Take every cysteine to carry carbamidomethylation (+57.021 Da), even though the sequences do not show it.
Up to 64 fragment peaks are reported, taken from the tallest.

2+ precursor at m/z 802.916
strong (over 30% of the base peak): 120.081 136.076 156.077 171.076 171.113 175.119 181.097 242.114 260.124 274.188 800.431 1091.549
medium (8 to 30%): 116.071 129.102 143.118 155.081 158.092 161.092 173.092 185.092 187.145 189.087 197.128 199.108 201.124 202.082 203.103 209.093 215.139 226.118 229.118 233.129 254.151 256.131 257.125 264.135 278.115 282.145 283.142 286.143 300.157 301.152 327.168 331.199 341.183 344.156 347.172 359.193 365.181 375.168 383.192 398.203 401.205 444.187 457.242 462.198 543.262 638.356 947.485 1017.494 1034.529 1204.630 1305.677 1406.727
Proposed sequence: PTTTIGSFPQTAEVR [very high, 99%]
Modifications: none
Molecular formula: C70H113N19O24
Calculated mass: 1603.8206 Da
Explained intensity: 56%
Backbone bonds with an ion: 9 of 14
Neutral mass: 1603.817 Da
Annotation: 175.119 y(1), 274.188 y(2), 800.431 y(7), 947.485 y(8), 1034.529 y(9), 1091.549 y(10), 1204.630 y(11), 1305.677 y(12), 1406.727 y(13), 199.108 b(2), 300.157 b(3), 401.205 b(4), 158.092 y(1)-NH3, 457.242 y(4)-NH3, 1017.494 y(9)-NH3, 181.097 b(2)-H2O, 282.145 b(3)-H2O, 383.192 b(4)-H2O, 171.113 a(2), 155.081 internal-TA-H2O, 173.092 internal-TA, 185.092 internal-TT-H2O, 187.145 internal-TI-CO, 197.128 internal-TI-H2O, 201.124 internal-EV-CO, 203.103 internal-TT, 215.139 internal-TI, 226.118 internal-PQ, 229.118 internal-EV, 283.142 internal-QTA-H2O, 301.152 internal-QTA, 327.168 internal-PQT, 359.193 internal-TIGS, 398.203 internal-PQTA, 120.081 imm. F

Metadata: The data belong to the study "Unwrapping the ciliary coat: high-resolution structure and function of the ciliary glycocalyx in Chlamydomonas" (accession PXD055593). Origin (species): Chlamydomonas reinhardtii. Conditions of this sample: strain: M32; genotype: wild type; material: isolated cilia. Protein digestion was performed with trypsin. Acquired on Q Exactive HF with HCD.